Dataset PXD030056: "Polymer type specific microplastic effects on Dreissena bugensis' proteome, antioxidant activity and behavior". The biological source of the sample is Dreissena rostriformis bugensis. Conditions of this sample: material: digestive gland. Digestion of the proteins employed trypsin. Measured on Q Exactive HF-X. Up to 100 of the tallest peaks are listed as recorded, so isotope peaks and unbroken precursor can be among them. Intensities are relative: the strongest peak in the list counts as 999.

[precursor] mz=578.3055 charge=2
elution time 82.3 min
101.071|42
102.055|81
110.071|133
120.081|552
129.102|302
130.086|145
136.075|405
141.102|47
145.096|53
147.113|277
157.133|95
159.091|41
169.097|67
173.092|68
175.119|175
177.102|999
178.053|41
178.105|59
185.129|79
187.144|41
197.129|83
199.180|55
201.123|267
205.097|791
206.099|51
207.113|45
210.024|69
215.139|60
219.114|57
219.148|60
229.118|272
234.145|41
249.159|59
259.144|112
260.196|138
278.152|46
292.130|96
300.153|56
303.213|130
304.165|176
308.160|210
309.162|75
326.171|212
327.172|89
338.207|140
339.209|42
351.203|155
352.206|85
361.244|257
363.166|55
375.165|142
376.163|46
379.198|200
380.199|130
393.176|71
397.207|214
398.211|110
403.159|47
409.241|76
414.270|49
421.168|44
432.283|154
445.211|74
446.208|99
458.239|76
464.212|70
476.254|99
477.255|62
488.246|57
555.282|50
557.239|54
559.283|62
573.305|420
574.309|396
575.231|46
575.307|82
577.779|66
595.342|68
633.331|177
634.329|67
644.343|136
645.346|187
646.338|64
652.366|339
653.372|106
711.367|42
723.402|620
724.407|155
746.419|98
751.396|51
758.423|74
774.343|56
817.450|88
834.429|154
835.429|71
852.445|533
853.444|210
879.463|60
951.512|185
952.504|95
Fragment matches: Imm-E = 102.055, Imm-F = 120.081, y1-H2O+ = 129.102, y1-NH3+ = 130.086, Imm-Y = 136.075, AT-CO internal = 145.096, y1+ = 147.113, AT internal = 173.092, a2+ = 177.102, a2+ iso1 = 178.105, TL-CO internal = 187.144, TL-H2O internal = 197.129, VE-CO internal = 201.123, b2+ = 205.097, b2+ iso1 = 206.099, TL internal = 215.139, VE internal = 229.118, y2+ = 260.196, AGY internal = 292.130, VEA internal = 300.153, b3+ = 304.165, y3+ = 361.244, AGYA internal = 363.166, GYAT internal = 393.176, y4-H2O+ = 414.270, EAGY internal = 421.168, y4+ = 432.283, y5+ = 595.342, y6+ = 652.366, y6+ iso1 = 653.372, y7+ = 723.402, y7+ iso1 = 724.407, y8-H2O+ = 834.429, y8-H2O+ iso1 = 835.429, y8+ = 852.445, y8+ iso1 = 853.444, y9+ = 951.512
Call: GFVEAGYATLK (prob. 0.99)
PTMs: none
Precursor mass error: -0.6 ppm
Matched intensity: 56%
Bonds covered: 9 of 10
Source protein: SIS domain-containing protein (DPMN_082898, A0A9D4BHW7)
Residues: 335-345
Measured neutral mass: 1154.596 Da
Order not fixed by the main ion series: G1-F2